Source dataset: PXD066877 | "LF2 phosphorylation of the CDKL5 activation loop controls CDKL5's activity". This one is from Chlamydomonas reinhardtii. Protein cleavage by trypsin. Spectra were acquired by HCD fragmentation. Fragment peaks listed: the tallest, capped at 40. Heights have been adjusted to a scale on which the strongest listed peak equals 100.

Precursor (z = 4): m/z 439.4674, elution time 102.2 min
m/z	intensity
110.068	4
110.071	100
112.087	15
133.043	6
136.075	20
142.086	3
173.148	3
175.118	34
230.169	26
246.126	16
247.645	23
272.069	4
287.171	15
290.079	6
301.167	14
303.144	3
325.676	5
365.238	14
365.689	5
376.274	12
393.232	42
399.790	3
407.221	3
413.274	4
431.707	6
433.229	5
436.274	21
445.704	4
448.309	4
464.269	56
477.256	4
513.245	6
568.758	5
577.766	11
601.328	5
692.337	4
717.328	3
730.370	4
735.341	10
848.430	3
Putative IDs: {"(+229.16)-YAHEC(+57.02)IEEYRR": "99%"}
Calculated monoisotopic mass: 1753.8409 Da
Error: -0.2 ppm
Matched intensity: 83%
Bond coverage: 7 of 10
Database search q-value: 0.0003
Species: Chlamydomonas reinhardtii
What each peak is:
110.071: immonium H
112.087: immonium R-NH3
133.043: immonium C(cam)
136.075: immonium Y
175.118: y1
230.169: whole tag
247.645: y3(2+)
272.069: internal-EC(+57.02)-H2O
290.079: internal-EC(+57.02)
301.167: b3(2+)
365.238: a1
365.689: b4(2+)
393.232: b1
433.229: y6(2+)
436.274: a2
445.704: b5(2+)
464.269: b2
477.256: y3-NH3
513.245: y7(2+)
568.758: y8-H2O(2+)
577.766: y8(2+)
601.328: b3
730.370: b4
735.341: y5-NH3
848.430: y6-NH3